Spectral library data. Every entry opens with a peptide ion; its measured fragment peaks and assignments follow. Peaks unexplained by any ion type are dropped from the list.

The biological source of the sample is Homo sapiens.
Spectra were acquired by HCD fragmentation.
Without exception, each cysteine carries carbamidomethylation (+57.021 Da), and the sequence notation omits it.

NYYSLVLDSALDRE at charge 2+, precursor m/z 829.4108
-----
pic 918.448 / 1000 y8,
pic 1017.514 / 770 y9,
pic 805.367 / 719 y7,
pic 1217.630 / 693 y11,
pic 250.119 / 636 a2,
pic 1380.700 / 519 y12,
pic 441.179 / 453 b3,
pic 690.339 / 373 y6,
pic 278.112 / 326 b2,
pic 740.361 / 302 b6,
pic 136.076 / 170 imm. Y,
pic 510.200 / 152 b4-H2O,
pic 1130.609 / 137 y10,
pic 623.284 / 109 b5-H2O,
pic 641.285 / 99 b5,
pic 419.186 / 84 y3
-----
How sure: probable, 90%

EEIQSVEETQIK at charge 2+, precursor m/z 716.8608
-----
pic 933.488 / 1000 y8,
pic 259.091 / 591 b2,
pic 747.388 / 523 y6,
pic 1061.552 / 409 y9,
pic 1044.523 / 325 y9-NH3,
pic 846.455 / 316 y7,
pic 231.097 / 238 a2,
pic 241.081 / 217 b2-H2O,
pic 242.149 / 196 int(IQ),
pic 354.167 / 195 b3-H2O,
pic 260.197 / 192 y2,
pic 147.113 / 186 y1,
pic 618.345 / 173 y5,
pic 1174.628 / 159 y10,
pic 489.304 / 155 y4,
pic 522.271 / 138 y9-H2O^2+,
pic 471.293 / 85 y4-H2O,
pic 729.375 / 80 y6-H2O,
pic 372.175 / 80 b3,
pic 1043.540 / 76 y9-H2O,
pic 230.113 / 74 int(TQ)
-----
How sure: secure, 99%

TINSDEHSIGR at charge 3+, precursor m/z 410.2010
-----
pic 187.144 / 1000 a2,
pic 432.254 / 376 y4,
pic 507.734 / 302 y9^2+,
pic 499.222 / 211 y9-NH3^2+,
pic 569.316 / 161 y5,
pic 450.709 / 160 y8^2+,
pic 285.161 / 136 y5^2+,
pic 110.071 / 130 imm. H,
pic 232.140 / 117 y2,
pic 175.119 / 112 y1,
pic 813.383 / 110 y7,
pic 698.357 / 96 y6,
pic 202.082 / 91 int(NS),
pic 215.139 / 90 b2,
pic 498.729 / 89 y9-H2O^2+,
pic 340.678 / 87 y6-H2O^2+,
pic 407.196 / 79 y7^2+,
pic 441.707 / 69 y8-H2O^2+,
pic 174.087 / 40 int(NS-CO),
pic 345.225 / 39 y3,
pic 680.346 / 31 y6-H2O,
pic 900.408 / 31 y8,
pic 276.157 / 30 y5-H2O^2+,
pic 349.683 / 27 y6^2+,
pic 201.124 / 26 int(SI),
pic 203.066 / 24 int(SD),
pic 158.092 / 23 y1-NH3,
pic 267.110 / 20 int(EH),
pic 173.128 / 17 int(SI-CO)
-----
How sure: secure, 99%